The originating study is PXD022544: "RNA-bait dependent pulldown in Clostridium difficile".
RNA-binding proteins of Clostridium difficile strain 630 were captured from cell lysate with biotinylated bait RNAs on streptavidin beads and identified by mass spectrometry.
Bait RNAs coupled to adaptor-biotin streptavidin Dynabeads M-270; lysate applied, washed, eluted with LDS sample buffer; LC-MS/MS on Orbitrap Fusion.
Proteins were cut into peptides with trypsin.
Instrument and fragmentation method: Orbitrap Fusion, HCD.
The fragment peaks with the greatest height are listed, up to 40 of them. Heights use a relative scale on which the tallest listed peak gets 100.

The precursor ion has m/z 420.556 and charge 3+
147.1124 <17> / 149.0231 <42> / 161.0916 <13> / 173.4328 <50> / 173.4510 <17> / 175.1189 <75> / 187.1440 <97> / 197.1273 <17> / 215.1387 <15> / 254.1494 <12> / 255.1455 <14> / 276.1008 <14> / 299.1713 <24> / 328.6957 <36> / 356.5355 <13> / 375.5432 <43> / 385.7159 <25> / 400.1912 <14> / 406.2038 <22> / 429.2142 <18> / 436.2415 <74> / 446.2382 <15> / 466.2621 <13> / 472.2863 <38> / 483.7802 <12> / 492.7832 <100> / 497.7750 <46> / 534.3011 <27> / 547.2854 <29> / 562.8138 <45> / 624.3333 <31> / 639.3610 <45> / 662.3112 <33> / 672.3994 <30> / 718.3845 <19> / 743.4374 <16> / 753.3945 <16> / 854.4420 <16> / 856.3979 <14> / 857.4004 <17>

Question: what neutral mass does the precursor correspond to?
1258.646 Da, which is the difference m/z − 1.00728 multiplied by 3.

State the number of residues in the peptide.
11 residues in total.

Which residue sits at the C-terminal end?
R, arginine.

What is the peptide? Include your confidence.
1) AGM[Oxidation]LTNPLRDR (99%)

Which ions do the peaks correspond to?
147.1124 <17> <?> / 149.0231 <42> <?> / 161.0916 <13> <?> / 173.4328 <50> <?> / 173.4510 <17> <?> / 175.1189 <75> <y1> / 187.1440 <97> <?> / 197.1273 <17> <?> / 215.1387 <15> <?> / 254.1494 <12> <?> / 255.1455 <14> <?> / 276.1008 <14> <b3> / 299.1713 <24> <?> / 328.6957 <36> <y5^2+> / 356.5355 <13> <?> / 375.5432 <43> <?> / 385.7159 <25> <y6^2+> / 400.1912 <14> <?> / 406.2038 <22> <?> / 429.2142 <18> <?> / 436.2415 <74> <y7^2+> / 446.2382 <15> <?> / 466.2621 <13> <?> / 472.2863 <38> <?> / 483.7802 <12> <y8-H2O^2+> / 492.7832 <100> <y8^2+> / 497.7750 <46> <?> / 534.3011 <27> <?> / 547.2854 <29> <?> / 562.8138 <45> <?> / 624.3333 <31> <?> / 639.3610 <45> <y5-NH3> / 662.3112 <33> <?> / 672.3994 <30> <?> / 718.3845 <19> <?> / 743.4374 <16> <?> / 753.3945 <16> <y6-NH3> / 854.4420 <16> <y7-NH3> / 856.3979 <14> <?> / 857.4004 <17> <?>

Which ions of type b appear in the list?
b3.

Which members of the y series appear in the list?
y1, y5, y6, y7 and y8.

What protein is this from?
Holliday junction branch migration complex subunit RuvB (ruvB, Q183N8), residues 167 to 177.

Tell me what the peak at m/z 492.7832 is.
The ion at m/z 492.7832 is y8^2+, corresponding to the last 8 residues (LTNPLRDR), charge 2+.